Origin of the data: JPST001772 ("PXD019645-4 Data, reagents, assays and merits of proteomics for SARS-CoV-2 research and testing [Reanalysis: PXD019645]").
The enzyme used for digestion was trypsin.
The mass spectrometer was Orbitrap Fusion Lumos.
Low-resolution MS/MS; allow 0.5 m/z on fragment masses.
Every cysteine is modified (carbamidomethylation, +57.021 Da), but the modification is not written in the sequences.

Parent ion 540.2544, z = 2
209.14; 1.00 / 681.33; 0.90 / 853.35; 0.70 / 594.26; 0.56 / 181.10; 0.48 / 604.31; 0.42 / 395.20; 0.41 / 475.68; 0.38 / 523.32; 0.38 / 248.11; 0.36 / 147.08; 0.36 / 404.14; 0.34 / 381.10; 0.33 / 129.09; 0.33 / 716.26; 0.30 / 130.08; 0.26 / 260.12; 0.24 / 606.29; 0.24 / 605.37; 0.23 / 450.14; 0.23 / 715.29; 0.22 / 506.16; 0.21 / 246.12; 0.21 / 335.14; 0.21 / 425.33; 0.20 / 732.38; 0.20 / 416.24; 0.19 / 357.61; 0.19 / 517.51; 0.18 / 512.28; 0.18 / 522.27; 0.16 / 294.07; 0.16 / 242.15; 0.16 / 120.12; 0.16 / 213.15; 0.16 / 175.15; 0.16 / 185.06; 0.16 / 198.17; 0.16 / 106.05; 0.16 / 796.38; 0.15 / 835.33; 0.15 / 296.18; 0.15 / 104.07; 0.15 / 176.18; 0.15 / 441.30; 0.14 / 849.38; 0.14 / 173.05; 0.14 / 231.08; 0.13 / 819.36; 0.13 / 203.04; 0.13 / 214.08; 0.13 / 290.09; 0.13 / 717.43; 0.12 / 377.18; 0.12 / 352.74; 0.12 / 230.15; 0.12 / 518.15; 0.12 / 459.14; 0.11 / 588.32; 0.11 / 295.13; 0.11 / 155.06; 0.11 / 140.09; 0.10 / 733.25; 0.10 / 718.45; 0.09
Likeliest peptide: EPGDSAQFTK [almost certain, 99%]
PTMs: none; Chemical formula: C46H70N12O18; Monoisotopic mass: 1078.4931 Da; Mass error: +1.1 ppm; Explained intensity: 44%; Bond coverage: 9 of 9; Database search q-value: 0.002; Neutral mass: 1078.494 Da
What each peak is:
209.14; 1.00 b2-H2O / 681.33; 0.90 y6 / 853.35; 0.70 y8 / 594.26; 0.56 y5 / 181.10; 0.48 none / 604.31; 0.42 none / 395.20; 0.41 y3 / 475.68; 0.38 y9²⁺ / 523.32; 0.38 y4 / 248.11; 0.36 y2 / 147.08; 0.36 y1 / 404.14; 0.34 none / 381.10; 0.33 b4-H2O / 129.09; 0.33 y1-H2O / 716.26; 0.30 none / 130.08; 0.26 none / 260.12; 0.24 none / 606.29; 0.24 none / 605.37; 0.23 none / 450.14; 0.23 none / 715.29; 0.22 none / 506.16; 0.21 none / 246.12; 0.21 none / 335.14; 0.21 none / 425.33; 0.20 none / 732.38; 0.20 none / 416.24; 0.19 none / 357.61; 0.19 none / 517.51; 0.18 none / 512.28; 0.18 none / 522.27; 0.16 none / 294.07; 0.16 none / 242.15; 0.16 none / 120.12; 0.16 F immonium / 213.15; 0.16 none / 175.15; 0.16 none / 185.06; 0.16 none / 198.17; 0.16 none / 106.05; 0.16 none / 796.38; 0.15 y7 / 835.33; 0.15 y8-H2O / 296.18; 0.15 none / 104.07; 0.15 none / 176.18; 0.15 none / 441.30; 0.14 none / 849.38; 0.14 none / 173.05; 0.14 none / 231.08; 0.13 y2-NH3 / 819.36; 0.13 none / 203.04; 0.13 none / 214.08; 0.13 none / 290.09; 0.13 none / 717.43; 0.12 none / 377.18; 0.12 y3-H2O / 352.74; 0.12 none / 230.15; 0.12 y2-H2O / 518.15; 0.12 none / 459.14; 0.11 none / 588.32; 0.11 none / 295.13; 0.11 none / 155.06; 0.11 none / 140.09; 0.10 none / 733.25; 0.10 none / 718.45; 0.09 none